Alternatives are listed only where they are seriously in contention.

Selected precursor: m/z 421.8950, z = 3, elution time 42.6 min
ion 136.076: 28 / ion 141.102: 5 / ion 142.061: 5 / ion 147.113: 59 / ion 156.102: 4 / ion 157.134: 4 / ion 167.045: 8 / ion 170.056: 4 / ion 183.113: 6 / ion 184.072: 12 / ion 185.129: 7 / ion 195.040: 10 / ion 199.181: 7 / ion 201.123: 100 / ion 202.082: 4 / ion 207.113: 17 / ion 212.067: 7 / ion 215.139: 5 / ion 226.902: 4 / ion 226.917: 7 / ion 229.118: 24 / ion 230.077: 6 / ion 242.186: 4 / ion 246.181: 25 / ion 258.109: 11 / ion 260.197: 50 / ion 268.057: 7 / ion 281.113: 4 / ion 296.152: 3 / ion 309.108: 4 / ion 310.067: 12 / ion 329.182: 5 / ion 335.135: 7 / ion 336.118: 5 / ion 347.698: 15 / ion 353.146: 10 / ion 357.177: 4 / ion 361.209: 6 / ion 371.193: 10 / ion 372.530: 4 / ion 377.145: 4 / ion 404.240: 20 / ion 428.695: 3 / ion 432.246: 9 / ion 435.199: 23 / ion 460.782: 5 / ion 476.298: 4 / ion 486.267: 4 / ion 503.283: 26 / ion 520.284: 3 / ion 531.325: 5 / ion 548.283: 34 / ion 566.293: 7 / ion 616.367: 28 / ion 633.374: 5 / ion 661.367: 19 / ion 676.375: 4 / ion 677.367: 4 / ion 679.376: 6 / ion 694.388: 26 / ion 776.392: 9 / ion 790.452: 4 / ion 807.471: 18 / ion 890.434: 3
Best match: NNDLLYRN(+0.98)LK
Certainty: very high, 99%
Mods: deamidation on N8; Theoretical neutral mass: 1262.6619 Da; Explained intensity: 38%; Cleavages seen: 6 of 9; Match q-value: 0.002; Measured neutral mass: 1262.663 Da; Residues whose order the peaks leave open: N1-D3, R7-N8
Assigned peaks: y1 (147.113); y2 (260.197); y4 (531.325); y5 (694.388); y5^2 (347.698); y6 (807.471); y6^2 (404.240); y7^2 (460.782); y2-18 (242.186); y5-17 (677.367); y6-17 (790.452); b2-17 (212.067); internal-YRN(+0.98) (435.199); internal-LYRN(+0.98) (548.283); immonium Y (136.076)

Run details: Proteolytic enzyme: trypsin. Fragmentation was carried out by HCD, with Orbitrap Exploris 480 as the instrument.